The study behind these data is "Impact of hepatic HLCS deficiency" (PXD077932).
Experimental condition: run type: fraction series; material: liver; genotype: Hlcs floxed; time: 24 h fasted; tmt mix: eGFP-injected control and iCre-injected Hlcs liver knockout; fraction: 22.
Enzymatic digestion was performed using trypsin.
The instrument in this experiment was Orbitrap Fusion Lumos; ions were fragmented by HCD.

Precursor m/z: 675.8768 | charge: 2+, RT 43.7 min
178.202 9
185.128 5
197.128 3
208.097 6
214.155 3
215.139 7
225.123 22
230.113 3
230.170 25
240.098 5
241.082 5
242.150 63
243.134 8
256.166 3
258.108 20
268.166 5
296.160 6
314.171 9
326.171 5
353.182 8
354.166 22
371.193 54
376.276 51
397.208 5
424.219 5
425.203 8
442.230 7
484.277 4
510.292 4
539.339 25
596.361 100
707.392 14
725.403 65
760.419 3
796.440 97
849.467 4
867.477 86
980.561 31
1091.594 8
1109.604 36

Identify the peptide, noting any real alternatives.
{"LQELAAEGYK(tmt)": "99%"}

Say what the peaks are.
LA internal 185.128; a2 214.155; EL-CO internal 215.139; b2-NH3 225.123; QE-CO internal 230.113; cleaved tag 230.170; QE-H2O internal 240.098; b2 242.150; EL internal 243.134; LAA internal 256.166; QE internal 258.108; ELA-H2O internal 296.160; ELA internal 314.171; b3-H2O 353.182; b3-NH3 354.166; b3 371.193; y1 376.276; QELA internal 442.230; b4 484.277; y2 539.339; y3 596.361; y4-H2O 707.392; y4 725.403; y5 796.440; y6-H2O 849.467; y6 867.477; y7 980.561; y8-H2O 1091.594; y8 1109.604

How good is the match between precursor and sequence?
The theoretical value, m/z 675.8770, yields a relative error of -0.2 ppm.

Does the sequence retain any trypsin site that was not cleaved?
Count: 0.

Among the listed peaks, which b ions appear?
b2, b3 and b4.

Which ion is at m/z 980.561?
m/z 980.561 is identified as y7, representing the last 7 residues (LAAEGYK), charge 1+.